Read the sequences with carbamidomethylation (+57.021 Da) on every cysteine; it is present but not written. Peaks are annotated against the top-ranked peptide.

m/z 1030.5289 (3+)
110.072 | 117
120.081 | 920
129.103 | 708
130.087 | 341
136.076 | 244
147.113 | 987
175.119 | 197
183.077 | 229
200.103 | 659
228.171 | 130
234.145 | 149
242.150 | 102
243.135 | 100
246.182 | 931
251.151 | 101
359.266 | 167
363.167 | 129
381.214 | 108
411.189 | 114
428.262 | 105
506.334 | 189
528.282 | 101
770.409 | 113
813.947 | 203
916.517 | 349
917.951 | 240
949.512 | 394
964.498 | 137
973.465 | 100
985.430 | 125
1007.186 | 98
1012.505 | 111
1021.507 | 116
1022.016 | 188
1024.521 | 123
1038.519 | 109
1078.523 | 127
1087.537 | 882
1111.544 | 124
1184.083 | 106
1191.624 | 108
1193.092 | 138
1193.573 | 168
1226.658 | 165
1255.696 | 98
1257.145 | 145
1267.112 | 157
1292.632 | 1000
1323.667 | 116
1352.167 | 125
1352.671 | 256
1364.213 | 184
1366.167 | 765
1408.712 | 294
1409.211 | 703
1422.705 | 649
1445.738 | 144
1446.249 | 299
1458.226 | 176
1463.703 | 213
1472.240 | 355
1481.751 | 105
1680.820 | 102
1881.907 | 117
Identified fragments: y1 +K (147.113); y2 +V (246.182); y3 +I (359.266); y4 +F (506.334); y8 (916.517); y11 +PLE (1255.696); y14++ +TNR (813.947); y16++ +RD (949.512); y21++ (1191.624); y22++ +M (1257.145); y24++ +TL (1364.213); y25++ +Y (1445.738); b2 +AQ (200.103); b3 +Y (363.167); b13 (1463.703); b16++ +TNR (917.951); b19++ +PLE (1087.537); b23++ (1292.632); b24++ +F (1366.167); b25++ +I (1422.705); b26++ +V (1472.240); y1-H2O (129.103); y1-NH3 (130.087); y2-H2O (228.171); b2-NH3 (183.077); p-H2O+++ (1024.521); internal LE (243.135); internal EPPS (411.189); imm. F (120.081); imm. Y (136.076); y25++ iso1 (1446.249)
Possible sequences:
1) AQYTLMAQAVDRDTNRPLEPPSEFIVK, 90%
PTMs: none
Calculated monoisotopic mass: 3088.5652 Da
Share of listed intensity explained: 70%
Cleavages seen: 12 of 26
From protein: Cadherin-11 (CDH11, P55287)
Residues: 122-148
Order taken from the database: A1-Q2, T4-L5, A7-D11, R12-D13, T14-R16, P17-E19, P20-E23

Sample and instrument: Sample from Homo sapiens. Sample conditions: material: bladder tissue; method: LC-MS/MS, Q Exactive HF. Proteins were digested with trypsin. Fragmentation was done with HCD.